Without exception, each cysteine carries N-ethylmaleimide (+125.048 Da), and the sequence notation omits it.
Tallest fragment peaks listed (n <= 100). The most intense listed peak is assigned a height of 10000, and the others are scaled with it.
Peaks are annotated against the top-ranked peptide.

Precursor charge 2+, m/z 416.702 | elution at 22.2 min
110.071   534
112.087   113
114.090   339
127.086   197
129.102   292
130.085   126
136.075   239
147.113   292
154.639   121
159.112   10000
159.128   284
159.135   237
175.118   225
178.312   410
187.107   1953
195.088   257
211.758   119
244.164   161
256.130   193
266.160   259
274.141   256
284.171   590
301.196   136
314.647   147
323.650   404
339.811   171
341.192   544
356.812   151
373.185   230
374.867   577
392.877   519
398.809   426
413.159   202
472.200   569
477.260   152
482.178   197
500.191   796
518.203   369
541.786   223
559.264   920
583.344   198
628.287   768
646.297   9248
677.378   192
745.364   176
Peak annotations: 147.113 y1 +K, 284.171 y2 +H, 341.192 y3 +G, 559.264 y5 +SM, 646.297 y6 +S, 323.650 y6++, 745.364 y7 +V, 373.185 y7++, 187.107 b2 +SV, 274.141 b3 +S, 129.102 y1-H2O, 130.085 y1-NH3, 266.160 y2-H2O, 628.287 y6-H2O, 314.647 y6-H2O++, 256.130 b3-H2O, 159.112 a2, 195.088 GH internal, 413.159 SMGH internal, 110.071 immonium H
Proposed sequence: SVSSMGHK
How sure: 99%
Modified residues: none | Theoretical neutral mass: 831.3909 Da | Intensity explained: 79% | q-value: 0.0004

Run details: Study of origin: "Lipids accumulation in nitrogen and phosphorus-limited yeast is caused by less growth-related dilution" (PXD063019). The study covers Yarrowia lipolytica and Rhodotorula toruloides. Recorded for this sample: strain: IFO0880; material: cells; method: label-free data-dependent acquisition, Orbitrap Fusion Lumos. Proteolysis: trypsin. Fragment ions were generated by HCD.